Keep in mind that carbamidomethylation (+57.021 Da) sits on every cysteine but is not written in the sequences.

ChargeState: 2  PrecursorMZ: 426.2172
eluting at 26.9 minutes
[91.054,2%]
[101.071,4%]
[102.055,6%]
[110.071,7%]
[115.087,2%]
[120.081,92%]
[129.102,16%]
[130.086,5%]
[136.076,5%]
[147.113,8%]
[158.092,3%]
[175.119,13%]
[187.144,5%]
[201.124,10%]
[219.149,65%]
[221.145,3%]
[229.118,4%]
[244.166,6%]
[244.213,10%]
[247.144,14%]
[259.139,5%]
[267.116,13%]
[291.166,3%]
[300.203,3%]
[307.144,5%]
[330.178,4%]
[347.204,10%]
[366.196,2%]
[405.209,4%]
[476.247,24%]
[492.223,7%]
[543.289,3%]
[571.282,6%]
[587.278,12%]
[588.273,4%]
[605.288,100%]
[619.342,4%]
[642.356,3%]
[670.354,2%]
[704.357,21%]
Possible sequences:
1. FVEEATR	0.99
Molecular formula: C37H58N10O13 | Theoretical neutral mass: 850.4185 Da | Share of listed intensity explained: 74% | Taxon: Entamoeba histolytica | Neutral mass: 850.420 Da | Order taken from the database: A5-T6
Assignments: 175.119 -> y1 +R | 347.204 -> y3 +AT | 476.247 -> y4 +E | 605.288 -> y5 +E | 704.357 -> y6 +V | 247.144 -> b2 +FV | 158.092 -> y1-NH3 | 259.139 -> y2-NH3 | 330.178 -> y3-NH3 | 587.278 -> y5-H2O | 219.149 -> a2 | 201.124 -> internal VE-CO | 229.118 -> internal VE | 102.055 -> Imm-E | 120.081 -> Imm-F

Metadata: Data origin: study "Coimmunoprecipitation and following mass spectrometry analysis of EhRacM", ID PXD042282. This one is from Entamoeba histolytica HM-1:IMSS. Experimental condition: strain: HM-1:IMSS; material: trophozoites; genotype: HA-EhRacM overexpression; treatment: DSP crosslinking; medium: BIS medium; extract: anti-HA co-immunoprecipitation eluate. Digested with trypsin. Instrument used: Orbitrap Fusion Lumos.